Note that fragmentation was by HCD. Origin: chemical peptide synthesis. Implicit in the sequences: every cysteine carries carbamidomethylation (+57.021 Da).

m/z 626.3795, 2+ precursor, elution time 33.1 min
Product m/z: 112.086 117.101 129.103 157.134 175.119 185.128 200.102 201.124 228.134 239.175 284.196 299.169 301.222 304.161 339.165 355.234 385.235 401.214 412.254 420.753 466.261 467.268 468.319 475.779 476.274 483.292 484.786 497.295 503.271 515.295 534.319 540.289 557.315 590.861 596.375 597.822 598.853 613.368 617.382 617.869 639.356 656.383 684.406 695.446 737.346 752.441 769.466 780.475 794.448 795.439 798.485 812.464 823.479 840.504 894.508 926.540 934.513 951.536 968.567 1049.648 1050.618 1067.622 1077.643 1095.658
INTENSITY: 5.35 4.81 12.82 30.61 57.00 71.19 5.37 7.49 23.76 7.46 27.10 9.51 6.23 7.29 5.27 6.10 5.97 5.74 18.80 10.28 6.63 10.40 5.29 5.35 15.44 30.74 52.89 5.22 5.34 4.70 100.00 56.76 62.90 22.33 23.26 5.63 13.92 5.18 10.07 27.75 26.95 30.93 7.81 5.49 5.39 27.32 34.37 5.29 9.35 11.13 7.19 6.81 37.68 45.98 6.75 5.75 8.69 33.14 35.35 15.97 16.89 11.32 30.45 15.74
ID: ALVQALVPRER
Probability correct: 99%
Alternatives: none
Chemical formula: C55H98N18O15 | Matched intensity: 82% | Precursor neutral mass: 1250.744 Da | Order not fixed by the main ion series: P8-R9
Interpreted peaks: 175.119 -> y1, 304.161 -> y2, 557.315 -> y4, 656.383 -> y5, 769.466 -> y6, 385.235 -> y6^2, 840.504 -> y7, 420.753 -> y7^2, 968.567 -> y8, 484.786 -> y8^2, 1067.622 -> y9, 534.319 -> y9^2, 590.861 -> y10^2, 185.128 -> b2, 284.196 -> b3, 412.254 -> b4, 483.292 -> b5, 596.375 -> b6, 695.446 -> b7, 1077.643 -> b10, 540.289 -> y4-NH3, 639.356 -> y5-NH3, 752.441 -> y6-NH3, 823.479 -> y7-NH3, 951.536 -> y8-NH3, 475.779 -> y8-H2O^2, 476.274 -> y8-NH3^2, 466.261 -> b5-NH3, 157.134 -> a2, 1049.648 -> a10, 617.869 -> precursor-NH3^2, 200.102 -> QA internal, 228.134 -> VQ internal, 299.169 -> VQA internal, 112.086 -> immonium R-NH3